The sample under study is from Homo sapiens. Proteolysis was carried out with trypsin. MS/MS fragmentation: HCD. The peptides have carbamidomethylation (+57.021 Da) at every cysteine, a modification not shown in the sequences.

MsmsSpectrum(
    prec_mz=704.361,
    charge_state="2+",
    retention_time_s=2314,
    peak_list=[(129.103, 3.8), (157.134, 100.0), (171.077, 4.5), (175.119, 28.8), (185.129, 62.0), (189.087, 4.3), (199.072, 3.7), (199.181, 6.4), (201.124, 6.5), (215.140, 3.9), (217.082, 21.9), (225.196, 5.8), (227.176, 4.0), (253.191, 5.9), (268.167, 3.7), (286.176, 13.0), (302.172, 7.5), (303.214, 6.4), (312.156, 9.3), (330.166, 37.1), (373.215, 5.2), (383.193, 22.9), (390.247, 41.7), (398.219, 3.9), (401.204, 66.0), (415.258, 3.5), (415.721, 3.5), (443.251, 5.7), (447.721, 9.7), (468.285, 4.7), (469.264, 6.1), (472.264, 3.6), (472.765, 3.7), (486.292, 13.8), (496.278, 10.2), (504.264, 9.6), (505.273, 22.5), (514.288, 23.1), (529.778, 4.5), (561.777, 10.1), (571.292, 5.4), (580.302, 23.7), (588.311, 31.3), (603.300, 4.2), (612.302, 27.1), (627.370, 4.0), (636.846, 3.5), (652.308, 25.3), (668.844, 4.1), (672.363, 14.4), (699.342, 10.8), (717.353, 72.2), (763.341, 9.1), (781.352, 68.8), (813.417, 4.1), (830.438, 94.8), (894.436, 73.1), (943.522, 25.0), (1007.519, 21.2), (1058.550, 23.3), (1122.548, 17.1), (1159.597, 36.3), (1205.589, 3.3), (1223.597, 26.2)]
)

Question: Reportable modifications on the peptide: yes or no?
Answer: Yes. Modification entry: oxidation on M8.

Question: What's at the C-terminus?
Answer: Arginine, symbol R.

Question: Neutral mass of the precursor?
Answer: It is 1406.707 Da, since (m/z − 1.00728) × 2 gives that value.

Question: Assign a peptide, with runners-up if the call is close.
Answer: AITDIIEM[Oxidation]DSKR
Assignment confidence: 99%

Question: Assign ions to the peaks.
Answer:
a2	157.13
y7-CH4SO	830.44
y7	894.44
y6-CH4SO	717.35
y6	781.35
b4	401.20
b2	185.13
y3	390.25
ITD internal	330.17
y10-CH4SO	1159.60
y5-CH4SO	588.31
y1	175.12
y10(2+)	612.30
y10	1223.60
y5	652.31
y8-CH4SO	943.52
y10-CH4SO(2+)	580.30
y9-CH4SO	1058.55
b5	514.29
b4-H2O	383.19
y4	505.27
TD internal	217.08
y8	1007.52
y9	1122.55
precursor-CH4SO(2+)	672.36
a5	486.29
b3	286.18
b5-H2O	496.28
y9(2+)	561.78
y7(2+)	447.72
y8(2+)	504.26
ITD-H2O internal	312.16
y6-H2O	763.34
y2	303.21
II-CO internal	199.18
ITDI internal	443.25
y9-CH4SO(2+)	529.78
TD-CO internal	189.09
y10-H2O(2+)	603.30
y11(2+)	668.84
II internal	227.18
b6	627.37
IT internal	215.14
TD-H2O internal	199.07
b3-H2O	268.17
y8-CH4SO(2+) iso1	472.77
y8-CH4SO(2+)	472.26
y11-CH4SO(2+)	636.85
y7-CH4SO(2+)	415.72
y10-H2O	1205.59

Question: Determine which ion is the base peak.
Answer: m/z 157.134 is a2: the first 2 residues (AI), charge 1+, minus CO.

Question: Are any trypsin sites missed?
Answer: 1, after K11.

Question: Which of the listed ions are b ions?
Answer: b2, b3, b4, b5 and b6.

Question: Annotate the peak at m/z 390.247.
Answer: Ion: y3. m/z: 390.247. Corresponds to the last 3 residues (SKR), charge 1+.